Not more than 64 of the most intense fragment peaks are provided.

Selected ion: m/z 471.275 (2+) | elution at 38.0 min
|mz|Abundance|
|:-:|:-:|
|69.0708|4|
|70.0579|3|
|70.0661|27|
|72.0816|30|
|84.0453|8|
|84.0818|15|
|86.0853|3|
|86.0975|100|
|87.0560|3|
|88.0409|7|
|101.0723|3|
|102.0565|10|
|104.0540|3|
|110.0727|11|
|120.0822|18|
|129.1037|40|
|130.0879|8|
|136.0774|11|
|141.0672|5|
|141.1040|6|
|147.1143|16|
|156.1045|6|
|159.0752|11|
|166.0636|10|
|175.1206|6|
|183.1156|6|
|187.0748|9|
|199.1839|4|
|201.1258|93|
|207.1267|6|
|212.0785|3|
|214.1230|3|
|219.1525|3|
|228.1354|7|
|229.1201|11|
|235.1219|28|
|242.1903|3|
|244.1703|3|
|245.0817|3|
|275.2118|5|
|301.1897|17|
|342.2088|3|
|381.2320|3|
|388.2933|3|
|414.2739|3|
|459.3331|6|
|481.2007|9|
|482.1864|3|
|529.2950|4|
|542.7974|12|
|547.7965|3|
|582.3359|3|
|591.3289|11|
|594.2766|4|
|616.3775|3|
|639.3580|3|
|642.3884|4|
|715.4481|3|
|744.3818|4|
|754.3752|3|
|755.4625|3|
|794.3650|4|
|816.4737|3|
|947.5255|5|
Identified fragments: 147.1143 -> y(1), 301.1897 -> y(3), 414.2739 -> y(4), 529.2950 -> y(5), 642.3884 -> y(6), 755.4625 -> y(7), 187.0748 -> b(2), 129.1037 -> y(1)-18, 130.0879 -> y(1)-17, 159.0752 -> a(2), 70.0661 -> immonium P, 84.0453 -> immonium E-18, 84.0818 -> immonium K-17, 86.0975 -> immonium L/I, 88.0409 -> immonium D, 102.0565 -> immonium E
Potential peptides:
- GELIDIPGK: 90%
Chemical formula: C42H72N10O14
Bond coverage: 6 of 8
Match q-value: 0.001
Precursor neutral mass: 940.535 Da
Specificity: one end was not made by the enzyme
Stretches of unproven order: G1-E2, P7-G8

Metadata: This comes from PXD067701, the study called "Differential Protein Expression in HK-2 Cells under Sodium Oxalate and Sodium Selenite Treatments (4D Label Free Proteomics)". Organism(s): Homo sapiens. Conditions of this sample: strain: HK-2; material: cells. Digested with trypsin. Run on Q Exactive, fragmented with HCD.